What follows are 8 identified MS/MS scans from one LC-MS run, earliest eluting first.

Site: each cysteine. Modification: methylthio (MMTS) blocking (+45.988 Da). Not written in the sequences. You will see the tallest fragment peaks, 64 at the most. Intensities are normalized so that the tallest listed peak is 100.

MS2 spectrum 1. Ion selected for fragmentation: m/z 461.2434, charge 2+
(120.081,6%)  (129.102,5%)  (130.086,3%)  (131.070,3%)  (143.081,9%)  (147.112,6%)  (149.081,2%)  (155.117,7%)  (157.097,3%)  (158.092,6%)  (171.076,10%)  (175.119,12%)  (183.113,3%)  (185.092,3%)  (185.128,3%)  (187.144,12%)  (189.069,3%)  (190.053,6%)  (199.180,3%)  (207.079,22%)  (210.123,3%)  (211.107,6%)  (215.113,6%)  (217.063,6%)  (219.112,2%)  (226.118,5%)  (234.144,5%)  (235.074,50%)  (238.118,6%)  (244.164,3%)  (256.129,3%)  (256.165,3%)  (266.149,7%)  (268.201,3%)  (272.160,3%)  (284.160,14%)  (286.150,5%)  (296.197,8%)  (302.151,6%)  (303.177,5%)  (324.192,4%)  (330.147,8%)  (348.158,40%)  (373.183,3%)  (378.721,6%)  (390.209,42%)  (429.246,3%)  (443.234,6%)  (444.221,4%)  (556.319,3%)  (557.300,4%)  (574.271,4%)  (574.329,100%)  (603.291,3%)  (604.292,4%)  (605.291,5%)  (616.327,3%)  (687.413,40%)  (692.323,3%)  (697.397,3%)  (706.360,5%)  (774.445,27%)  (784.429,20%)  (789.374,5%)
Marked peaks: 175.119 (y1 +R) | 303.177 (y3 +AG) | 390.209 (y4 +S) | 574.329 (y6 +LA) | 687.413 (y7 +L) | 774.445 (y8 +S) | 235.074 (b2 +M[+15.9949]S) | 348.158 (b3 +L) | 158.092 (y1-NH3) | 215.113 (y2-NH3) | 286.150 (y3-NH3) | 373.183 (y4-NH3) | 444.221 (y5-NH3) | 556.319 (y6-H2O) | 557.300 (y6-NH3) | 378.721 (y8-H2O²⁺) | 171.076 (b2-CH4SO) | 217.063 (b2-H2O) | 284.160 (b3-CH4SO) | 330.147 (b3-H2O) | 443.234 (b4-H2O) | 207.079 (a2) | 429.246 (precursor-CH4SO²⁺) | 185.128 (int(LA)) | 272.160 (int(LAS))
Call: M[+15.9949]SLLASAGR [99%]
PTMs: oxidation on M1; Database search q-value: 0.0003

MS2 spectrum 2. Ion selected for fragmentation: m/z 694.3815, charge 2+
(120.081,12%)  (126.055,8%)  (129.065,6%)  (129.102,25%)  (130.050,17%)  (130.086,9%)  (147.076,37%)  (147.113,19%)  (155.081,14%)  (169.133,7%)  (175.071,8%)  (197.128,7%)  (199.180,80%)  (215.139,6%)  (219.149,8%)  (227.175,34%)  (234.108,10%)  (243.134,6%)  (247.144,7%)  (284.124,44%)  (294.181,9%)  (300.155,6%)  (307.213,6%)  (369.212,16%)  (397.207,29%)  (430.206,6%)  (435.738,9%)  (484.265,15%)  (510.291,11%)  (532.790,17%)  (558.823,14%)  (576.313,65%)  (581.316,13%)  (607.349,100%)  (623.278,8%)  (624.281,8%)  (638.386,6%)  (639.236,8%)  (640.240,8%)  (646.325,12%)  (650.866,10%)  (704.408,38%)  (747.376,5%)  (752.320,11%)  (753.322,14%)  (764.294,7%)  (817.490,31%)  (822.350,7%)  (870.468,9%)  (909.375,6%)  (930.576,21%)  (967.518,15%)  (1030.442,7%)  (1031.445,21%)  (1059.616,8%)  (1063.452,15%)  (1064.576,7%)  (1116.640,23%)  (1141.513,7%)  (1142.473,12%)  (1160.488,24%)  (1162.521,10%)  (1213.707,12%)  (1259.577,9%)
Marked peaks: 147.113 (y1 +K) | 294.181 (y2 +F) | 576.313 (y5 +PGQ) | 704.408 (y6 +K) | 817.490 (y7 +I) | 930.576 (y8 +I) | 1059.616 (y9 +E) | 1116.640 (y10 +G) | 558.823 (y10²⁺) | 607.349 (y11²⁺ +P) | 650.866 (y12²⁺ +S) | 175.071 (b2 +SS) | 129.102 (y1-H2O) | 130.086 (y1-NH3) | 147.076 (a2) | 284.124 (int(PGE)) | 300.155 (int(GEI)) | 397.207 (int(PGEI)) | 430.206 (int(PGQF)) | 510.291 (int(PGEII)) | 638.386 (int(PGEIIK)) | 120.081 (Imm-F)
Call: SSPGEIIKPGQFK [99%]
PTMs: none; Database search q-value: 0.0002

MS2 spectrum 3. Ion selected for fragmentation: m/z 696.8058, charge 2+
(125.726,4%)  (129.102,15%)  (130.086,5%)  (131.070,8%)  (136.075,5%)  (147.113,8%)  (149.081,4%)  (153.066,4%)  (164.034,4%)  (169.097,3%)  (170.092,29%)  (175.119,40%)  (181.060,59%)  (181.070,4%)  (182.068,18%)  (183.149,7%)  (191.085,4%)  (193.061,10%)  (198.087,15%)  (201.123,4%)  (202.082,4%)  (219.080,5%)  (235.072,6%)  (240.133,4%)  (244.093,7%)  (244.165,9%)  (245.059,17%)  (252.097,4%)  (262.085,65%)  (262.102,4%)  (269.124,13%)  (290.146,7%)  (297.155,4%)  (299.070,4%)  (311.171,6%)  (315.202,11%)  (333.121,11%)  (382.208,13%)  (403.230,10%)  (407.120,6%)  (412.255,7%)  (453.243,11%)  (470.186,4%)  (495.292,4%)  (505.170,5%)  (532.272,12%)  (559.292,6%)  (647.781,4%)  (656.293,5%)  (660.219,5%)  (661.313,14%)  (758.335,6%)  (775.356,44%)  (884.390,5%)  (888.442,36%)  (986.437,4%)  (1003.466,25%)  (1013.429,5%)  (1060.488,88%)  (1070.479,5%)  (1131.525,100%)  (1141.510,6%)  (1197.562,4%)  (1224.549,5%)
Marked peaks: 175.119 (y1 +R) | 290.146 (y2 +D) | 403.230 (y3 +L) | 532.272 (y4 +E) | 661.313 (y5 +E) | 775.356 (y6 +N) | 888.442 (y7 +I) | 1003.466 (y8 +D) | 1060.488 (y9 +G) | 1131.525 (y10 +A) | 262.085 (b2 +NM[+15.9949]) | 333.121 (b3 +A) | 505.170 (b5 +GD) | 758.335 (y6-NH3) | 986.437 (y8-NH3) | 198.087 (b2-CH4SO) | 245.059 (b2-NH3) | 269.124 (b3-CH4SO) | 191.085 (int(M[+15.9949]A-CO)) | 219.080 (int(M[+15.9949]A)) | 244.093 (int(NE))
Call: NM[+15.9949]AGDINEELDR [99%]
PTMs: oxidation on M2; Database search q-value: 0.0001

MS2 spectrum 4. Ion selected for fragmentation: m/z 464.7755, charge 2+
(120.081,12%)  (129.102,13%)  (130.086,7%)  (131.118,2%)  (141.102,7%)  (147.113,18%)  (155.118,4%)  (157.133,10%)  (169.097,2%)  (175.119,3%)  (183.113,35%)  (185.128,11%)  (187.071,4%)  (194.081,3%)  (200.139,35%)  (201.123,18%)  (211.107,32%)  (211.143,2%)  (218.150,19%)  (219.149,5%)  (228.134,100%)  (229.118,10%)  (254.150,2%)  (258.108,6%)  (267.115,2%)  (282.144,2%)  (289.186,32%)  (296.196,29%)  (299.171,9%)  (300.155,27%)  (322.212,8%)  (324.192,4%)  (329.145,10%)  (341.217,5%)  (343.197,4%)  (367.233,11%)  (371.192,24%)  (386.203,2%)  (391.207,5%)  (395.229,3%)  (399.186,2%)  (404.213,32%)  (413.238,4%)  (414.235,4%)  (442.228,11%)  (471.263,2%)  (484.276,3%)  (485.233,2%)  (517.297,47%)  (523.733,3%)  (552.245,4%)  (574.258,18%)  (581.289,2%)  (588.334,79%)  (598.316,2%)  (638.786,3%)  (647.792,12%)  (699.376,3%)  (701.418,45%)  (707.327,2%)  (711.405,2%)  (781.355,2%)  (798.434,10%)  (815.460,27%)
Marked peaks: 147.113 (y1 +K) | 218.150 (y2 +A) | 289.186 (y3 +A) | 404.213 (y4 +D) | 517.297 (y5 +I) | 588.334 (y6 +A) | 701.418 (y7 +I) | 815.460 (y8 +N) | 228.134 (b2 +LN) | 341.217 (b3 +I) | 711.405 (b7) | 129.102 (y1-H2O) | 130.086 (y1-NH3) | 201.123 (y2-NH3) | 386.203 (y4-H2O) | 798.434 (y8-NH3) | 211.107 (b2-NH3) | 324.192 (b3-NH3) | 395.229 (b4-NH3) | 200.139 (a2) | 157.133 (int(IA-CO)) | 185.128 (int(IA)) | 187.071 (int(DA)) | 229.118 (int(ID)) | 258.108 (int(DAA)) | 299.171 (int(NIA)) | 300.155 (int(AID)) | 371.192 (int(AIDA)) | 413.238 (int(IAID))
Call: LNIAIDAAK [90%] / LNIALDAAK [10%]
Mass alone cannot separate the I and L versions.
PTMs: none

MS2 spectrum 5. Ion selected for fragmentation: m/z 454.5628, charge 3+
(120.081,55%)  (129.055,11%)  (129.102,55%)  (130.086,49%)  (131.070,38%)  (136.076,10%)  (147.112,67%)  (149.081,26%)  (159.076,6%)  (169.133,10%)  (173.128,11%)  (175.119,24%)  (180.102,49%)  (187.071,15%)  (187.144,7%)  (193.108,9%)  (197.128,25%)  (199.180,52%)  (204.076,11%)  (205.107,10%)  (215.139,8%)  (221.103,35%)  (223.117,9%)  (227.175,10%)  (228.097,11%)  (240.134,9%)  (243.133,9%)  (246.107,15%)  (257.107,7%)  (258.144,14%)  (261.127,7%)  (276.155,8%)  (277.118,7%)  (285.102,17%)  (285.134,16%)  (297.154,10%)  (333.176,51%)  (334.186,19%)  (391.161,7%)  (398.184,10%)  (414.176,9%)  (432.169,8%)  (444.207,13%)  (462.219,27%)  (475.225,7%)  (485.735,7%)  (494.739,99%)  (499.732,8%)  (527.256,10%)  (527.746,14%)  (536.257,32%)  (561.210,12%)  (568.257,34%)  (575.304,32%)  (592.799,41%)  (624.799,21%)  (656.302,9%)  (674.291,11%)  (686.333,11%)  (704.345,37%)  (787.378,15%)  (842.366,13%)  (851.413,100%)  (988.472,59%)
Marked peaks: 147.112 (y1 +K) | 276.155 (y2 +E) | 333.176 (y3 +G) | 462.219 (y4 +E) | 575.304 (y5 +L) | 704.345 (y6 +E) | 851.413 (y7 +F) | 988.472 (y8 +H) | 494.739 (y8²⁺) | 568.257 (y9²⁺ +M[+15.9949]) | 624.799 (y10²⁺ +L) | 227.175 (b2 +LL) | 787.378 (b6) | 129.102 (y1-H2O) | 130.086 (y1-NH3) | 258.144 (y2-H2O) | 444.207 (y4-H2O) | 686.333 (y6-H2O) | 485.735 (y8-H2O²⁺) | 536.257 (y9-CH4SO²⁺) | 592.799 (y10-CH4SO²⁺) | 199.180 (a2) | 159.076 (int(EG-CO)) | 187.071 (int(EG)) | 215.139 (int(EL-CO)) | 243.133 (int(EL)) | 257.107 (int(M[+15.9949]H-CO)) | 261.127 (int(LM[+15.9949])) | 277.118 (int(FE)) | 285.102 (int(M[+15.9949]H)) | 285.134 (int(HF)) | 398.184 (int(LM[+15.9949]H)) | 414.176 (int(HFE)) | 432.169 (int(M[+15.9949]HF)) | 561.210 (int(M[+15.9949]HFE)) | 120.081 (Imm-F)
Call: LLM[+15.9949]HFELEGEK [99%]
PTMs: oxidation on M3; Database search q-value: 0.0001

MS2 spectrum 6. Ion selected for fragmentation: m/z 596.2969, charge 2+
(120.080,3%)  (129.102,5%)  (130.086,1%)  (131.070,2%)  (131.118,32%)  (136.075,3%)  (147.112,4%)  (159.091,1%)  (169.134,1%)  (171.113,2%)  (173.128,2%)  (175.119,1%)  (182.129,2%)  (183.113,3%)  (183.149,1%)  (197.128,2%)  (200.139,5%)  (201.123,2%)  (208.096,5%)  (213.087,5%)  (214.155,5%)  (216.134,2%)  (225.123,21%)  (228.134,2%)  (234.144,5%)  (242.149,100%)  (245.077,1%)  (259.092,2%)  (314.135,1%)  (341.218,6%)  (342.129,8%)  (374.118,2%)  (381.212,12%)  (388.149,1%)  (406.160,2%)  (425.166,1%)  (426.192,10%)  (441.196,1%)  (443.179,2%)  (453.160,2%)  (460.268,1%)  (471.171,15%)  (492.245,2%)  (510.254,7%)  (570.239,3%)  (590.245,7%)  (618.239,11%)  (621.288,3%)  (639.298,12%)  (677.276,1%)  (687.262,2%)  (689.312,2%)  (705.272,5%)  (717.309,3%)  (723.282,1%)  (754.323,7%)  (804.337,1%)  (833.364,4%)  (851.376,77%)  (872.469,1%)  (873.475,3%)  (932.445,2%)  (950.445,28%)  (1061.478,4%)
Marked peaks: 147.112 (y1 +K) | 234.144 (y2 +S) | 381.212 (y3 +F) | 510.254 (y4 +E) | 639.298 (y5 +E) | 754.323 (y6 +D) | 851.376 (y7 +P) | 426.192 (y7²⁺) | 950.445 (y8 +V) | 242.149 (b2 +LQ) | 341.218 (b3 +V) | 129.102 (y1-H2O) | 130.086 (y1-NH3) | 216.134 (y2-H2O) | 492.245 (y4-H2O) | 621.288 (y5-H2O) | 833.364 (y7-H2O) | 1061.478 (y9-NH3) | 225.123 (b2-NH3) | 214.155 (a2) | 169.134 (int(VP-CO)) | 197.128 (int(VP)) | 200.139 (int(QV-CO)) | 213.087 (int(PD)) | 228.134 (int(QV)) | 245.077 (int(DE)) | 259.092 (int(EE)) | 342.129 (int(PDE)) | 374.118 (int(DEE)) | 388.149 (int(EEF-H2O)) | 406.160 (int(EEF)) | 441.196 (int(VPDE)) | 471.171 (int(PDEE)) | 618.239 (int(PDEEF)) | 705.272 (int(PDEEFS)) | 120.080 (Imm-F)
Call: LQVPDEEFSK [99%]
PTMs: none; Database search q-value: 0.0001

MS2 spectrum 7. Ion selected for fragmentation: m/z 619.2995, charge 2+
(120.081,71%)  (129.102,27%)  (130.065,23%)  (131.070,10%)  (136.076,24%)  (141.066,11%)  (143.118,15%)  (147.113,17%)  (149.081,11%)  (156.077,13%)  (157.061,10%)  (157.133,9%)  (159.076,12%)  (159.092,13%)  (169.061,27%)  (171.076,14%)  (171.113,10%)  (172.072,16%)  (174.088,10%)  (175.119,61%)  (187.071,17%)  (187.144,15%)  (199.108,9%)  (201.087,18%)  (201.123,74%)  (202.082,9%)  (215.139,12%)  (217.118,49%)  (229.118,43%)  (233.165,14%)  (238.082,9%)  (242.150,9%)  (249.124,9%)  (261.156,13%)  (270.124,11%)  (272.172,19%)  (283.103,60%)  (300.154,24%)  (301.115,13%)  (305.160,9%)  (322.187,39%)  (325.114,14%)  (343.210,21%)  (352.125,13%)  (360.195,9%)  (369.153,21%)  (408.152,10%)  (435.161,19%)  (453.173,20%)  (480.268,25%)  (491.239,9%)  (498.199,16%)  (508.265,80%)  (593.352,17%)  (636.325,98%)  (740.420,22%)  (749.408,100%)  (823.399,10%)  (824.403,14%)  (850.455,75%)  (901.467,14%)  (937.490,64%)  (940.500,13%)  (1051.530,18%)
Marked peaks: 175.119 (y1 +R) | 322.187 (y2 +F) | 508.265 (y3 +W) | 636.325 (y4 +Q) | 749.408 (y5 +L) | 850.455 (y6 +T) | 937.490 (y7 +S) | 1051.530 (y8 +N) | 187.071 (b2 +EG) | 301.115 (b3 +N) | 305.160 (y2-NH3) | 491.239 (y3-NH3) | 169.061 (b2-H2O) | 283.103 (b3-H2O) | 159.076 (a2) | 172.072 (int(GN)) | 174.088 (int(NS-CO)) | 187.144 (int(TL-CO)) | 202.082 (int(NS)) | 215.139 (int(TL)) | 242.150 (int(LQ)) | 120.081 (Imm-F) | 159.092 (Imm-W)
Call: EGNSTLQWFR [99%]
PTMs: none; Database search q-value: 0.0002

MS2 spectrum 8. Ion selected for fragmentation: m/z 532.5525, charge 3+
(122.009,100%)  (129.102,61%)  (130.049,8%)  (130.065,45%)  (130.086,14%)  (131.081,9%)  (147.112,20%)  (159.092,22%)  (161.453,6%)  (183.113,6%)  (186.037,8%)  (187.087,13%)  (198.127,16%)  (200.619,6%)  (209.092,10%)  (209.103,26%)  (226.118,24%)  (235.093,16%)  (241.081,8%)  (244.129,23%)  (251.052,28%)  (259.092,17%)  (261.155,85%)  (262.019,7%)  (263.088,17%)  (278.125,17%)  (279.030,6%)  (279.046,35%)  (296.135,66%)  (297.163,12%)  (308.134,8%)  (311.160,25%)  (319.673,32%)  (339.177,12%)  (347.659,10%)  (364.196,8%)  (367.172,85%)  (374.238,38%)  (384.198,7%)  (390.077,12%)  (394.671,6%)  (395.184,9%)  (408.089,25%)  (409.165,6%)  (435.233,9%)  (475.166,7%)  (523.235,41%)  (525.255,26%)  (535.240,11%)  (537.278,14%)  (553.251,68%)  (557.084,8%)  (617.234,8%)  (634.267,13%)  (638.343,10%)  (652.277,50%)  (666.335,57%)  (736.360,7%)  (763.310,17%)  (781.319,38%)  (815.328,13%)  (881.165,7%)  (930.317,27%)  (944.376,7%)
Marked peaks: 147.112 (y1 +K) | 261.155 (y2 +N) | 131.081 (y2²⁺) | 374.238 (y3 +L) | 523.235 (y4 +C) | 652.277 (y5 +E) | 781.319 (y6 +E) | 930.317 (y7 +C) | 296.135 (b3 +SAH) | 367.172 (b4 +A) | 553.251 (b5 +W) | 666.335 (b6 +L) | 815.328 (b7 +C) | 944.376 (b8 +E) | 129.102 (y1-H2O) | 130.086 (y1-NH3) | 244.129 (y2-NH3) | 634.267 (y5-H2O) | 763.310 (y6-H2O) | 278.125 (b3-H2O) | 535.240 (b5-H2O) | 339.177 (a4) | 525.255 (a5) | 638.343 (a6) | 209.103 (int(AH)) | 235.093 (int(LC-CO)) | 241.081 (int(EE-H2O)) | 251.052 (int(CE-CO)) | 259.092 (int(EE)) | 263.088 (int(LC)) | 279.046 (int(CE)) | 390.077 (int(CEE-H2O)) | 395.184 (int(HAW)) | 408.089 (int(CEE)) | 557.084 (int(CEEC)) | 159.092 (Imm-W)
Call: SAHAWLCEECLNK [99%]
PTMs: only the fixed ones; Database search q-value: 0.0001

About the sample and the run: Organism of origin: Marchantia polymorpha. Peptides were produced with trypsin as the protease. The fragmentation method was HCD, and the measurements were made on Orbitrap Exploris 480.